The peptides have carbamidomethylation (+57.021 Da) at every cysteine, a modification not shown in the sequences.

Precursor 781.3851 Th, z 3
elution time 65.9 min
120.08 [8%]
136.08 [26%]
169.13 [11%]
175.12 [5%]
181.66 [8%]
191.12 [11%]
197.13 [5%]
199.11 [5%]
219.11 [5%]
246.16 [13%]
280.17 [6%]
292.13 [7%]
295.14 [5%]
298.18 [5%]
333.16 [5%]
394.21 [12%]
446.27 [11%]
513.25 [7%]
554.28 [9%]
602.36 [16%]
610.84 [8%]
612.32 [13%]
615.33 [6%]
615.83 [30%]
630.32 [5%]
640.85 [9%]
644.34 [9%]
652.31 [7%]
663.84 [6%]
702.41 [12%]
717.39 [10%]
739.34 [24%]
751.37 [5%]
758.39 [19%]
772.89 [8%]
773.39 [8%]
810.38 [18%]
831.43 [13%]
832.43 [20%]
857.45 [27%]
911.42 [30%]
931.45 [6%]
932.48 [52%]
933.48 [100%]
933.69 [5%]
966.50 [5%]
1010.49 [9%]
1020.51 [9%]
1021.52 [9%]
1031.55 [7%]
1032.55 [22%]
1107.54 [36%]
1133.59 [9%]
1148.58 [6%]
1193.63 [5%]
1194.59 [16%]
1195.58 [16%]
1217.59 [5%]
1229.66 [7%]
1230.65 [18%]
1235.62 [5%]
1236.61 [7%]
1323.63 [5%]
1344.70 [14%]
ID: VVHTTGYVYQSPVTASYNEAR
Reliability: 0.99
Calculated monoisotopic mass: 2341.1339 Da
Error: -0.2 ppm
Protein's organism: Mycobacterium tuberculosis
Stretches of unproven order: V1-Y7, Y17-E19
Interpreted peaks:
Imm-Y: 136.08
y1: 175.12
y2: 246.16
int. PVT-H2O: 280.17
int. PVT: 298.18
y10++: 554.28
y5: 652.31
y6: 739.34
b7: 758.39
y7: 810.38
b8: 857.45
y8: 911.42
y9: 1010.49
b9: 1020.51
b9 isotope: 1021.52
y10: 1107.54
b10: 1148.58
y11: 1194.59
b11-H2O: 1217.59
b11: 1235.62
b11 isotope: 1236.61
Likely also present: AFGGPTVTNDGVTVAR, 2+, precursor 781.40. Ions: b2 219.11, b4 333.16, y4 446.27, y6 602.36, b7 630.32, y7 717.39, y8 831.43, y9 932.48, y10 1031.55, y12 1229.66

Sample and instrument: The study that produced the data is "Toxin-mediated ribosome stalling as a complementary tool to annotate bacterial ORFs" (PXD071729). Sample: Mycobacterium tuberculosis H37Rv. Digestion was done with trypsin. The instrument was Orbitrap Eclipse.